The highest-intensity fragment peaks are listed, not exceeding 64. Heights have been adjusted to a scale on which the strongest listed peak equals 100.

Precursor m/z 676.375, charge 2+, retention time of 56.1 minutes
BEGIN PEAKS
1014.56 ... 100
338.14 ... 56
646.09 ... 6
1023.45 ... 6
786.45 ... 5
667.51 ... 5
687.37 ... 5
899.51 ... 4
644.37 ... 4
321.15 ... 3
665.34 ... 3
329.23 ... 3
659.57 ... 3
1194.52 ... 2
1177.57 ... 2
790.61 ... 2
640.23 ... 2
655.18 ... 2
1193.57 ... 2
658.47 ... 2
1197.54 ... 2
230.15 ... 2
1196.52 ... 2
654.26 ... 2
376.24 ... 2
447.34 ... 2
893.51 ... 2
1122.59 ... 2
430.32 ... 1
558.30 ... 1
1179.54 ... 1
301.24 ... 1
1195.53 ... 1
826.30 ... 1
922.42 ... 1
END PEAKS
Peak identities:
y2 338.14
y5 665.34
y8 1023.45
b1 329.23
b2 430.32
b3 558.30
b4 687.37
b5 786.45
b6 899.51
b7 1014.56
b8 1177.57
y2-NH3 321.15
a1 301.24
precursor-H2O^2+ 667.51
Ranking:
1) (tmt)-VTQEVIDYR [secure, 99%]
Mods: a TMT 6/10/11-plex tag on the N-terminus
Formula: C57[13C]4H99N14[15N]O19
Protein match: Terminal nucleotidyltransferase 4A (TENT4A, Q5XG87)
Residues: 537-545
Protein's organism: Homo sapiens

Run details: Organism: Homo sapiens. The sample: run type: fraction series; strain: Jurkat; material: cells; health: T-cell acute lymphoblastic leukemia cell line; time: 4 hours; tmt channels: vehicle (DMSO) x3, ALV1 1 µM, ALV2 1 µM; fraction: 5. The proteins were cleaved with trypsin. Tandem mass spectra were obtained on Orbitrap Fusion Lumos by means of CID fragmentation. Expect fragment mass errors of up to 0.5 m/z.